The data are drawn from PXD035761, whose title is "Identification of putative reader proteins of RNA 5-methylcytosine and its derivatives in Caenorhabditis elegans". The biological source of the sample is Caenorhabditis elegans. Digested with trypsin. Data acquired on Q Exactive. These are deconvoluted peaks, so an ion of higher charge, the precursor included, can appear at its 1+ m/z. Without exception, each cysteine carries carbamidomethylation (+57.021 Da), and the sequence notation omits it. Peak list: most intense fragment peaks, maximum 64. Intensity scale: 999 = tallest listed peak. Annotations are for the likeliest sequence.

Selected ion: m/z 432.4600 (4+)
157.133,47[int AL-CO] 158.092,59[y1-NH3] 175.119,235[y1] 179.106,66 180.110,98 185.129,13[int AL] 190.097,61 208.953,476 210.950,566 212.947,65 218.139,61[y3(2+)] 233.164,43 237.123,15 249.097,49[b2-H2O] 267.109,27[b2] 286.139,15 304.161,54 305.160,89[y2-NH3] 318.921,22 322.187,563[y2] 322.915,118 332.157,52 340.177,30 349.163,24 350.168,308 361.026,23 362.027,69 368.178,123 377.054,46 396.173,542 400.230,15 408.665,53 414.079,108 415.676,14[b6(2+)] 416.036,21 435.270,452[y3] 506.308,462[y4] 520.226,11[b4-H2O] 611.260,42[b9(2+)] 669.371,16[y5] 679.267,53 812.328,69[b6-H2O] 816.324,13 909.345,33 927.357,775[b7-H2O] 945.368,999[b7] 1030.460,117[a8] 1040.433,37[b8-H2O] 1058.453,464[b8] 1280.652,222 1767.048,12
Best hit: EHDRYEDLYALFR
Chance of being right: 99%
Next best: none
Precursor mass error: -0.1 ppm; From protein: C3H1-type domain-containing protein (CELE_Y53G8AR.9, Q9N3F7); Protein positions: 270-282; Species: Caenorhabditis elegans; Stretches of unproven order: E1-H2, D3-E6